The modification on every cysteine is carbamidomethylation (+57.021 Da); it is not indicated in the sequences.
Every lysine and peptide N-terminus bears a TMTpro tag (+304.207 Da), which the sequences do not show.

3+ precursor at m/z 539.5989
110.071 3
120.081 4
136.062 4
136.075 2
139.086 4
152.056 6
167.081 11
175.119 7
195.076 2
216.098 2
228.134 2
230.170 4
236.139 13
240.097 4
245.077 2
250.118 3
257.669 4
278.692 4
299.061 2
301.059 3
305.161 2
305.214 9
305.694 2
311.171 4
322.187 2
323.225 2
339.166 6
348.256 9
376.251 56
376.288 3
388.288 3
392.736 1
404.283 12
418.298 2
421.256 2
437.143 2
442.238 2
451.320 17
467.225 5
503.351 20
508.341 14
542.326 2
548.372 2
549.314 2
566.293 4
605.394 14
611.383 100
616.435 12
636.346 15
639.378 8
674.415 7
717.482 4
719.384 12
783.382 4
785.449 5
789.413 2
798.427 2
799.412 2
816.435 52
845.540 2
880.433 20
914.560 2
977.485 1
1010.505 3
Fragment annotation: 175.119 y1 +R, 322.187 y2 +F, 421.256 y3 +V, 549.314 y4 +Q, 636.346 y5 +S, 783.382 y6 +M(+15.99), 880.433 y7 +P, 977.485 y8 +P, 376.251 b1 +A, 305.161 y2-NH3, 719.384 y6-CH4SO, 816.435 y7-CH4SO, 542.326 b3-H3PO4, 639.378 b4-H3PO4, 348.256 a1, 120.081 Imm-F, 305.214 intact tag
Sequence: APS(+79.97)PPM(+15.99)SQVFR
ID confidence: 99%
Modifications: phosphorylation on S3 and oxidation on M6 | Formula: C62[13C]7H111N16[15N]2O22PS | Calculated mass: 1615.7754 Da | Error: -0.3 ppm | Share of listed intensity explained: 39% | Bond coverage: 9 of 10 | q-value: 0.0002 | Protein's organism: Mus musculus

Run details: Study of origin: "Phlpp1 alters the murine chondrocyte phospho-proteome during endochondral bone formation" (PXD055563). The sample was taken from Mus musculus. Sample details: material: chondrocytes; extract: phosphopeptide enriched (Fe-NTA); fraction: 06. Digested with trypsin. Instrument used: Orbitrap Fusion Lumos.